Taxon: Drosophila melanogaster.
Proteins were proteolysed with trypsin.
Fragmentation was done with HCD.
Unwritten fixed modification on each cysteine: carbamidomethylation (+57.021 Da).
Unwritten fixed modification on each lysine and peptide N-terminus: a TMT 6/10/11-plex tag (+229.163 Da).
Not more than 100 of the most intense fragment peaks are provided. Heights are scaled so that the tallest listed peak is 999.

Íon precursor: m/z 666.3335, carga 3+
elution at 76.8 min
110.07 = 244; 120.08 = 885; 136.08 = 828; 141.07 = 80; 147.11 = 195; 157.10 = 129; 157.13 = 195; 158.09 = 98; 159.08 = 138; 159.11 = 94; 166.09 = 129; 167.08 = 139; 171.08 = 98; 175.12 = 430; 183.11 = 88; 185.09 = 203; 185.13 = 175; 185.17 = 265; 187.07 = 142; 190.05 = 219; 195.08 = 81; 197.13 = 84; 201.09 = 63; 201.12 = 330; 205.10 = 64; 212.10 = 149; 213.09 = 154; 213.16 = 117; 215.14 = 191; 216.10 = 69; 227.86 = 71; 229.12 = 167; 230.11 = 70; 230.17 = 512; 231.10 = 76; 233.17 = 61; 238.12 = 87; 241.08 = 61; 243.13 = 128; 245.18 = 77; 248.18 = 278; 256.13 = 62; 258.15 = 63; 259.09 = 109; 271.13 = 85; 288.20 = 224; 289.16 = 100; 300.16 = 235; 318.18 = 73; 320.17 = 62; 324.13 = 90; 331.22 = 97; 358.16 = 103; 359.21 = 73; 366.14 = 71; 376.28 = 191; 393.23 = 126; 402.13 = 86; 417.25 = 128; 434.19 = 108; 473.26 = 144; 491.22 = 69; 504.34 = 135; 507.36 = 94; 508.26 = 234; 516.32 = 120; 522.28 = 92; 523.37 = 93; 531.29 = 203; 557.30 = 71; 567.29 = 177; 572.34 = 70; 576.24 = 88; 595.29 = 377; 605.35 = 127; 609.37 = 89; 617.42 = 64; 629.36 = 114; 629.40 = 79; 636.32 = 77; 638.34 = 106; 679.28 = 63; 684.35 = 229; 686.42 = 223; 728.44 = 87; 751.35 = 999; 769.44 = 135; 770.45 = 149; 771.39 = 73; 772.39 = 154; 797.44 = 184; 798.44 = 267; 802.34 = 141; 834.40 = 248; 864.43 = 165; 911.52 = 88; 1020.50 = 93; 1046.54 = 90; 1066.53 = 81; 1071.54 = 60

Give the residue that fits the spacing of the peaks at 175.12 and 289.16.
The spacing of 114.04 matches asparagine (N), whose residue mass is 114.04.

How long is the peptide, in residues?
15 amino acid residues.

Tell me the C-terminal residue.
Arginine, i.e. R.

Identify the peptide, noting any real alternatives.
YENDILSVSTDLENR
Conf.: high
Competing matches: none in contention

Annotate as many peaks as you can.
y1 175.12
y2 289.16
y4 531.29
y7 834.40
y9 1020.50
y10(2+) 567.29
b1 393.23
b2 522.28
b3 636.32
b4 751.35
b5 864.43
y1-NH3 158.09
b7-H2O 1046.54
internal DLE 358.16
imm Y 136.08
cleaved tag 230.17